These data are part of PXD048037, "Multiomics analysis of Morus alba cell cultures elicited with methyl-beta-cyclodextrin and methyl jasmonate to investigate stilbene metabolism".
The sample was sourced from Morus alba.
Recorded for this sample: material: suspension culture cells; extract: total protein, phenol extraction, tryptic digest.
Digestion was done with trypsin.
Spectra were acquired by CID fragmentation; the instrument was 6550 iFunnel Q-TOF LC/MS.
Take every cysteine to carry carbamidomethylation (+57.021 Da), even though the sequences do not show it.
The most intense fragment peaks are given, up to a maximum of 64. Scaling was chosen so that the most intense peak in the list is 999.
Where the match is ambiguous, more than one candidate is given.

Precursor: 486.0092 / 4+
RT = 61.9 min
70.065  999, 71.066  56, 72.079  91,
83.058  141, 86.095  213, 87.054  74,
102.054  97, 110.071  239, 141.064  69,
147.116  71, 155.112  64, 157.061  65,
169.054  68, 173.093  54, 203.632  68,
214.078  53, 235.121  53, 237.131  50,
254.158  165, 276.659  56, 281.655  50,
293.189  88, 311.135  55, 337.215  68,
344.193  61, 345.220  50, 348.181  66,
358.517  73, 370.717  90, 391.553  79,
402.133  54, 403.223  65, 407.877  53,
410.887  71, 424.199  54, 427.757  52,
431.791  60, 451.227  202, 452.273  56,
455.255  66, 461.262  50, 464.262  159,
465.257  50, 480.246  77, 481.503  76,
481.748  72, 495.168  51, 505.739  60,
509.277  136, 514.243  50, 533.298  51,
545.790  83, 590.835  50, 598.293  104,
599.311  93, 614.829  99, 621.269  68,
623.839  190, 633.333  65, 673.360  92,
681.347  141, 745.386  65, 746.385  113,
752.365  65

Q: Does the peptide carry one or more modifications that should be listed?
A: No, none.

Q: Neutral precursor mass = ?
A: First m/z − 1.00728, then × 4: 1940.008 Da.

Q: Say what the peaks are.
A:
451.227,y3 +EFR
598.293,y4 +F
348.181,y5²⁺ +P
752.365,y6 +G
681.347,y11²⁺
745.386,y13²⁺ +GA
254.158,b2 +RP
509.277,b5 +PTG
464.262,b9²⁺
545.790,b10²⁺ +Y
623.839,b12²⁺ +VG
237.131,b2-NH3
281.655,b6-H2O²⁺
455.255,b9-H2O²⁺
614.829,b12-H2O²⁺
481.503,p-H2O⁴⁺
481.748,p-NH3⁴⁺
70.065,P immonium
72.079,V immonium
86.095,L/I immonium
102.054,E immonium
110.071,H immonium

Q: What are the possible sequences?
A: RPPTGAPLHYVGPFEFR - 99%

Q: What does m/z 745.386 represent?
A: What appears at m/z 745.386 is y13²⁺, namely the last 13 residues (GAPLHYVGPFEFR), charge 2+.

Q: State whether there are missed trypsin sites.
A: The peptide contains none.

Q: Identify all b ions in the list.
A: b2, b5, b9, b10 and b12.

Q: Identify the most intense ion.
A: The signal at m/z 70.065 is annotated P immonium: the immonium ion of proline.